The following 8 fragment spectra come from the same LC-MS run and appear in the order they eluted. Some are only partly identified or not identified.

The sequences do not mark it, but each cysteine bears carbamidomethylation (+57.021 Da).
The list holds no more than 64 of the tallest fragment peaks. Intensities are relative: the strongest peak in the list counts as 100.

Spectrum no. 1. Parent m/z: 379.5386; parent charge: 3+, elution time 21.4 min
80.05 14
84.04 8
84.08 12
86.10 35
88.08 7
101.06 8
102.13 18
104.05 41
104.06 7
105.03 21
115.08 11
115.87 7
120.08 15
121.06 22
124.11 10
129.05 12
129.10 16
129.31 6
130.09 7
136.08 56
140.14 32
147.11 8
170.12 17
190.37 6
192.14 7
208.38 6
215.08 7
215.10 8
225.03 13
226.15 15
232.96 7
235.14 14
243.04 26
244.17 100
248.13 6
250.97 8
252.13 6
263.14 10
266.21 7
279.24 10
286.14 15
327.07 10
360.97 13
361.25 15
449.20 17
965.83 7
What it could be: {"YVDAVMTIPK": "90%"}
Bond coverage: 4 of 9
Marked peaks:
80.05 14 unassigned
84.04 8 unassigned
84.08 12 imm. K-NH3
86.10 35 imm. L/I
88.08 7 unassigned
101.06 8 unassigned
102.13 18 unassigned
104.05 41 imm. M
104.06 7 unassigned
105.03 21 unassigned
115.08 11 unassigned
115.87 7 unassigned
120.08 15 unassigned
121.06 22 unassigned
124.11 10 unassigned
129.05 12 unassigned
129.10 16 y1-H2O
129.31 6 unassigned
130.09 7 y1-NH3
136.08 56 imm. Y
140.14 32 unassigned
147.11 8 y1
170.12 17 unassigned
190.37 6 unassigned
192.14 7 unassigned
208.38 6 unassigned
215.08 7 unassigned
215.10 8 unassigned
225.03 13 unassigned
226.15 15 y2-H2O
232.96 7 unassigned
235.14 14 a2
243.04 26 unassigned
244.17 100 y2
248.13 6 unassigned
250.97 8 unassigned
252.13 6 unassigned
263.14 10 b2
266.21 7 unassigned
279.24 10 unassigned
286.14 15 int VDA
327.07 10 unassigned
360.97 13 unassigned
361.25 15 unassigned
449.20 17 b4
965.83 7 unassigned

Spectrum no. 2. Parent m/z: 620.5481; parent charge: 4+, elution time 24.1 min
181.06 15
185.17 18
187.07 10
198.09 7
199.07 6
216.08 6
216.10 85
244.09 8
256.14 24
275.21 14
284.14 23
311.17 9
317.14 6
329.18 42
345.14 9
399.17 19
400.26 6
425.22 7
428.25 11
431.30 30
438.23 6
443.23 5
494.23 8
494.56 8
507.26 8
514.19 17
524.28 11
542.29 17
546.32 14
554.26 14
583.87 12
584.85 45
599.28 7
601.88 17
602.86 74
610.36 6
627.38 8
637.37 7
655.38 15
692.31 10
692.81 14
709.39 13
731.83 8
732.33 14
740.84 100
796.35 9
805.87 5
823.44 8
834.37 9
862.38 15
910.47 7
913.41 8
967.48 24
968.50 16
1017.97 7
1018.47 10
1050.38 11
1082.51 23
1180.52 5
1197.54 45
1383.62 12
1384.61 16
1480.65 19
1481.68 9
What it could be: {"SQLVGGLTGGEPWDDGSNYDGVKK": "99%"}
Bond coverage: 17 of 23
Marked peaks:
181.06 15 unassigned
185.17 18 unassigned
187.07 10 int GE
198.09 7 b2-H2O
199.07 6 b2-NH3
216.08 6 unassigned
216.10 85 b2
244.09 8 int GGE
256.14 24 int PW-CO
275.21 14 y2
284.14 23 int PW
311.17 9 b3-H2O
317.14 6 unassigned
329.18 42 b3
345.14 9 int TGGE
399.17 19 int PWD
400.26 6 a4
425.22 7 unassigned
428.25 11 b4
431.30 30 y4
438.23 6 unassigned
443.23 5 unassigned
494.23 8 y13+++
494.56 8 y13+++ iso1
507.26 8 unassigned
514.19 17 int PWDD
524.28 11 b6-H2O
542.29 17 b6
546.32 14 y5
554.26 14 unassigned
583.87 12 unassigned
584.85 45 unassigned
599.28 7 y11++
601.88 17 unassigned
602.86 74 unassigned
610.36 6 unassigned
627.38 8 a7
637.37 7 b7-H2O
655.38 15 b7
692.31 10 y12++
692.81 14 y12++ iso1
709.39 13 y6
731.83 8 y13-H2O++
732.33 14 y13-NH3++
740.84 100 y13++
796.35 9 y14-H2O++
805.87 5 unassigned
823.44 8 y7
834.37 9 unassigned
862.38 15 y16++
910.47 7 y8
913.41 8 unassigned
967.48 24 y9
968.50 16 unassigned
1017.97 7 unassigned
1018.47 10 unassigned
1050.38 11 unassigned
1082.51 23 y10
1180.52 5 y11-NH3
1197.54 45 y11
1383.62 12 y12
1384.61 16 unassigned
1480.65 19 y13
1481.68 9 unassigned

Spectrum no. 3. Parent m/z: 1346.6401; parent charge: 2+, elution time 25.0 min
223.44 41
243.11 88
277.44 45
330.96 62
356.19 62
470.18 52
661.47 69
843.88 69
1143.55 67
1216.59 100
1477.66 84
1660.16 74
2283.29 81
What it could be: {"NQIYGGLGPTDVCTSANQELAADAAR": "60%"}
Marked peaks:
223.44 41 unassigned
243.11 88 b2
277.44 45 unassigned
330.96 62 unassigned
356.19 62 b3
470.18 52 unassigned
661.47 69 unassigned
843.88 69 unassigned
1143.55 67 unassigned
1216.59 100 y12
1477.66 84 y14
1660.16 74 unassigned
2283.29 81 unassigned

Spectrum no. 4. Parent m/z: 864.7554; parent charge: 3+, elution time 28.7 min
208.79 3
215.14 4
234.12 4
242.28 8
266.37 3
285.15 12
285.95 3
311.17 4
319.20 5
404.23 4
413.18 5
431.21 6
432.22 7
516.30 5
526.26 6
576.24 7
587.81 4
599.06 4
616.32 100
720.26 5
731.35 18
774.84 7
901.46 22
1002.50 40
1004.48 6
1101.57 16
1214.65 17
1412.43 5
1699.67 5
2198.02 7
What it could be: {"AVNFGANSENM[Oxidation]QVLVTGLDPNVMR": "90%"}
Bond coverage: 8 of 23; From protein: Alpha-L-arabinofuranosidase 1 (ASD1, Q9SG80)
Marked peaks:
208.79 3 unassigned
215.14 4 unassigned
234.12 4 unassigned
242.28 8 unassigned
266.37 3 unassigned
285.15 12 b3
285.95 3 unassigned
311.17 4 int PNV
319.20 5 unassigned
404.23 4 a4
413.18 5 unassigned
431.21 6 unassigned
432.22 7 b4
516.30 5 unassigned
526.26 6 unassigned
576.24 7 unassigned
587.81 4 unassigned
599.06 4 unassigned
616.32 100 y5
720.26 5 unassigned
731.35 18 y6
774.84 7 unassigned
901.46 22 y8
1002.50 40 y9
1004.48 6 unassigned
1101.57 16 y10
1214.65 17 y11
1412.43 5 unassigned
1699.67 5 unassigned
2198.02 7 unassigned

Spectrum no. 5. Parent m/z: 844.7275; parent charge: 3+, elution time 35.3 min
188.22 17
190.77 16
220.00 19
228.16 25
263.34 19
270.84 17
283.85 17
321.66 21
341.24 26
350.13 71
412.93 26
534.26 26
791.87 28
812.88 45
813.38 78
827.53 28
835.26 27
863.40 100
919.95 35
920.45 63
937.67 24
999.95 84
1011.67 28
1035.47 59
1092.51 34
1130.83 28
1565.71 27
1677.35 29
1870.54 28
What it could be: {"FSDLACITPFAGWFGSEEEGRR": "90%"}
Bond coverage: 6 of 21
Marked peaks:
188.22 17 unassigned
190.77 16 unassigned
220.00 19 unassigned
228.16 25 unassigned
263.34 19 unassigned
270.84 17 unassigned
283.85 17 unassigned
321.66 21 unassigned
341.24 26 unassigned
350.13 71 b3
412.93 26 unassigned
534.26 26 b5
791.87 28 unassigned
812.88 45 y14++
813.38 78 y14++ iso1
827.53 28 unassigned
835.26 27 unassigned
863.40 100 y15++
919.95 35 y16++
920.45 63 y16++ iso1
937.67 24 unassigned
999.95 84 y17++
1011.67 28 unassigned
1035.47 59 y18++
1092.51 34 unassigned
1130.83 28 unassigned
1565.71 27 unassigned
1677.35 29 unassigned
1870.54 28 unassigned

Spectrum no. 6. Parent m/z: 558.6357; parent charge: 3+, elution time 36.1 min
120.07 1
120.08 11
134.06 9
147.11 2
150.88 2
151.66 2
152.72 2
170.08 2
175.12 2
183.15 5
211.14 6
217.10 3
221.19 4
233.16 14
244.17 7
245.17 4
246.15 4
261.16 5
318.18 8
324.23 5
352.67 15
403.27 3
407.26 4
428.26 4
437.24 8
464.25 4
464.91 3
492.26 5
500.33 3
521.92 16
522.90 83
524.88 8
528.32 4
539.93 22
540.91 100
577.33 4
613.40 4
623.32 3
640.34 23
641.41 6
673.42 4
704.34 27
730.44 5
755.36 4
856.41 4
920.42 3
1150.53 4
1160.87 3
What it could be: {"FLGLPLLTDPDM[Oxidation]VAR": "99%"}
Bond coverage: 8 of 14; From protein: Endochitinase At2g43620 (At2g43620, O22841)
Marked peaks:
120.07 1 unassigned
120.08 11 imm. F
134.06 9 unassigned
147.11 2 unassigned
150.88 2 unassigned
151.66 2 unassigned
152.72 2 unassigned
170.08 2 unassigned
175.12 2 y1
183.15 5 unassigned
211.14 6 unassigned
217.10 3 unassigned
221.19 4 unassigned
233.16 14 a2
244.17 7 unassigned
245.17 4 unassigned
246.15 4 y2
261.16 5 b2
318.18 8 b3
324.23 5 int LPL
352.67 15 y6++
403.27 3 unassigned
407.26 4 unassigned
428.26 4 unassigned
437.24 8 unassigned
464.25 4 unassigned
464.91 3 unassigned
492.26 5 y4
500.33 3 unassigned
521.92 16 unassigned
522.90 83 unassigned
524.88 8 unassigned
528.32 4 b5
539.93 22 unassigned
540.91 100 unassigned
577.33 4 unassigned
613.40 4 a6
623.32 3 unassigned
640.34 23 y6-CH4SO
641.41 6 b6
673.42 4 unassigned
704.34 27 y6
730.44 5 unassigned
755.36 4 unassigned
856.41 4 y8-CH4SO
920.42 3 unassigned
1150.53 4 unassigned
1160.87 3 unassigned

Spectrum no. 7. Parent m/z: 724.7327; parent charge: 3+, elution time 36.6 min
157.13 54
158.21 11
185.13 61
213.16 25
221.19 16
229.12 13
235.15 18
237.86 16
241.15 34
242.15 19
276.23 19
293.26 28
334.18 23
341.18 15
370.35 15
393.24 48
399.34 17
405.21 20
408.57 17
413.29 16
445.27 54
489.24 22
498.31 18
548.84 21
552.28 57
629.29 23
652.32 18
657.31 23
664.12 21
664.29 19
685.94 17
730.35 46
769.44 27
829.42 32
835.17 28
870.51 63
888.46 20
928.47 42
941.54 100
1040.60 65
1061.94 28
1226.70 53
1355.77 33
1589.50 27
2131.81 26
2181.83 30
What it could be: {"LAIGYVEAESVVATSLAHLTK": "90%"}
Bond coverage: 8 of 20
Marked peaks:
157.13 54 a2
158.21 11 unassigned
185.13 61 b2
213.16 25 unassigned
221.19 16 unassigned
229.12 13 unassigned
235.15 18 unassigned
237.86 16 unassigned
241.15 34 unassigned
242.15 19 int AIG
276.23 19 unassigned
293.26 28 unassigned
334.18 23 int IGY
341.18 15 unassigned
370.35 15 unassigned
393.24 48 unassigned
399.34 17 unassigned
405.21 20 int AIGY
408.57 17 unassigned
413.29 16 unassigned
445.27 54 unassigned
489.24 22 unassigned
498.31 18 y4
548.84 21 unassigned
552.28 57 unassigned
629.29 23 unassigned
652.32 18 unassigned
657.31 23 unassigned
664.12 21 unassigned
664.29 19 unassigned
685.94 17 unassigned
730.35 46 unassigned
769.44 27 y7
829.42 32 unassigned
835.17 28 unassigned
870.51 63 y8
888.46 20 unassigned
928.47 42 b9-H2O
941.54 100 y9
1040.60 65 y10
1061.94 28 unassigned
1226.70 53 y12
1355.77 33 y13
1589.50 27 unassigned
2131.81 26 unassigned
2181.83 30 unassigned

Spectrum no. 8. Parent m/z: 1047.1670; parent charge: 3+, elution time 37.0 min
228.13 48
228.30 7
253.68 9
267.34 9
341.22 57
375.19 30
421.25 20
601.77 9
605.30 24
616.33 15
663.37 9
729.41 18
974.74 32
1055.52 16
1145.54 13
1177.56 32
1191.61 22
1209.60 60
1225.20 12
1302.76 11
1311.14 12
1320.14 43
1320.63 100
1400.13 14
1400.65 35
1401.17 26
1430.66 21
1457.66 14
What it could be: {"NLLCPSTPFFFNTLYDPYREGADFVR": "90%"}
Bond coverage: 7 of 25; From protein: UDP-arabinopyranose mutase 1 (RGP1, Q9SRT9)
Marked peaks:
228.13 48 b2
228.30 7 unassigned
253.68 9 unassigned
267.34 9 unassigned
341.22 57 b3
375.19 30 unassigned
421.25 20 y3
601.77 9 unassigned
605.30 24 y10++
616.33 15 unassigned
663.37 9 unassigned
729.41 18 unassigned
974.74 32 unassigned
1055.52 16 y17++
1145.54 13 unassigned
1177.56 32 b10
1191.61 22 y10-H2O
1209.60 60 y10
1225.20 12 unassigned
1302.76 11 unassigned
1311.14 12 y22-H2O++
1320.14 43 y22++
1320.63 100 unassigned
1400.13 14 y23++
1400.65 35 unassigned
1401.17 26 unassigned
1430.66 21 unassigned
1457.66 14 unassigned

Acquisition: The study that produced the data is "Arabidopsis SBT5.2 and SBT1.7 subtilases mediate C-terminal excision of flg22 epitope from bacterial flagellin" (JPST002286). Sample details: organism: Arabidopsis thaliana; strain: Columbia; material: native 2D gel piece of submerged culture medium; genotype: wild type; medium: B5 liquid medium with 1% sucrose; extract: in-gel Lys-C/trypsin digest. Protein digestion was performed with trypsin. The measurements used Q Exactive as the mass spectrometer and HCD for fragmentation.